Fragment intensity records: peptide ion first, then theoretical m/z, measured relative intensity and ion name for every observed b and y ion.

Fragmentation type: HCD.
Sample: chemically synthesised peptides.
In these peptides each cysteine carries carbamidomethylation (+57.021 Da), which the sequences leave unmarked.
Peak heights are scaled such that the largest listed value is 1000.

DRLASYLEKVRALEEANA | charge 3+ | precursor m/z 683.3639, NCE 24
```text
204.098; 451 = y2
275.135; 98 = y3
353.680; 20 = b6++
404.178; 59 = y4
410.222; 59 = b7++
474.743; 59 = b8++
533.220; 39 = y5
543.289; 39 = b5
550.807; 39 = y10++
588.325; 59 = b10++
615.328; 59 = y11++
666.375; 98 = b11++
701.894; 59 = b12++
706.352; 196 = b6
758.436; 196 = b13++
819.436; 98 = b7
822.957; 255 = b14++
873.442; 78 = y8
887.478; 412 = b15++
888.978; 20 = y16++
922.997; 1000 = b16++
948.479; 98 = b8
972.511; 59 = y9
980.018; 98 = b17++
```

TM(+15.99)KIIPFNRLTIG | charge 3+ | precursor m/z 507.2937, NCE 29
```text
189.123; 300 = y2
245.638; 20 = b4++
249.090; 230 = b2
302.180; 70 = b5++
350.707; 30 = b6++
377.185; 220 = b3
410.737; 40 = y7++
424.241; 30 = b7++
459.264; 450 = y8++
490.269; 510 = b4
603.353; 420 = b5
615.855; 220 = b10++
636.395; 40 = y11++
666.379; 1000 = b11++
673.399; 570 = y6
700.406; 20 = b6
709.913; 40 = y12++
722.921; 70 = b12++
820.468; 290 = y7
917.520; 480 = y8
```

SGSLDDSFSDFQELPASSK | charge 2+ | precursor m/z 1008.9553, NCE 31
```text
145.061; 30 = b2
147.113; 50 = y1
232.093; 130 = b3
234.145; 90 = y2
321.177; 130 = y3
345.177; 20 = b4
392.214; 50 = y4
460.204; 50 = b5
489.267; 1000 = y5
561.277; 20 = y10++
575.231; 20 = b6
602.351; 160 = y6
662.263; 30 = b7
731.393; 60 = y7
809.331; 20 = b8
859.452; 40 = y8
1006.520; 50 = y9
1011.390; 20 = b10
1121.547; 50 = y10
1208.579; 130 = y11
1355.648; 50 = y12
1415.560; 20 = b13
1442.680; 40 = y13
1557.707; 30 = y14
1672.734; 30 = y15
```

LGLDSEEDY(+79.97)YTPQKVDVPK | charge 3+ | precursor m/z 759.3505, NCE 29
```text
147.113; 60 = y1
171.113; 120 = b2
244.166; 1000 = y2
284.197; 40 = b3
343.234; 160 = y3
399.224; 130 = b4
455.771; 140 = y8++
458.261; 70 = y4
557.329; 30 = y5
766.855; 90 = y12++
831.377; 70 = y13++
859.368; 30 = b8
895.898; 80 = y14++
910.536; 240 = y8
939.414; 260 = y15++
996.927; 350 = y16++
1011.583; 30 = y9
1053.469; 80 = y17++
1081.980; 190 = y18++
```

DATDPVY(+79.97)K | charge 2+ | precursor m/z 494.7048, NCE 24
```text
147.113; 30 = y1
187.071; 350 = b2
288.119; 120 = b3
293.635; 140 = y4++
351.149; 20 = y5++
390.142; 70 = y2
401.673; 130 = y6++
403.146; 70 = b4
437.191; 30 = y7++
489.211; 40 = y3
586.264; 1000 = y4
701.291; 340 = y5
802.338; 400 = y6
```

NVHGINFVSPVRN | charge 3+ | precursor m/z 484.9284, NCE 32
```text
243.145; 180 = y4++
286.661; 70 = y5++
289.162; 30 = y2
318.167; 20 = b6++
351.178; 70 = b3
388.230; 70 = y3
391.701; 40 = b7++
408.199; 60 = b4
485.283; 550 = y4
521.283; 90 = b5
572.315; 1000 = y5
635.326; 290 = b6
671.383; 90 = y6
782.394; 360 = b7
881.463; 20 = b8
```

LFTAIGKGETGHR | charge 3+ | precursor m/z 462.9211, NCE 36
```text
175.119; 530 = y1
261.160; 140 = b2
369.199; 80 = y3
392.707; 120 = y7++
421.217; 390 = y8++
470.247; 220 = y4
477.759; 230 = y9++
513.278; 130 = y10++
563.802; 140 = y11++
599.290; 80 = y5
656.311; 950 = y6
784.406; 130 = y7
841.427; 1000 = y8
954.512; 220 = y9
1025.549; 80 = y10
```

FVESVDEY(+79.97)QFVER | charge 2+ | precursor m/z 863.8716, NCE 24
```text
175.119; 160 = y1
247.144; 440 = b2
304.162; 210 = y2
376.187; 300 = b3
403.230; 70 = y3
463.219; 190 = b4
550.298; 80 = y4
562.287; 50 = b5
583.232; 70 = y8++
632.766; 60 = y9++
677.314; 80 = b6
678.357; 100 = y5
740.803; 370 = y11++
921.387; 180 = y6
1050.429; 300 = y7
1165.456; 1000 = y8
1351.557; 510 = y10
1480.599; 210 = y11
```

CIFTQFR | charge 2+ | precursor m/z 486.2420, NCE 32
```text
175.119; 50 = y1
274.122; 110 = b2
322.187; 40 = y2
421.190; 10 = b3
450.246; 60 = y3
551.294; 220 = y4
698.362; 1000 = y5
811.446; 70 = y6
```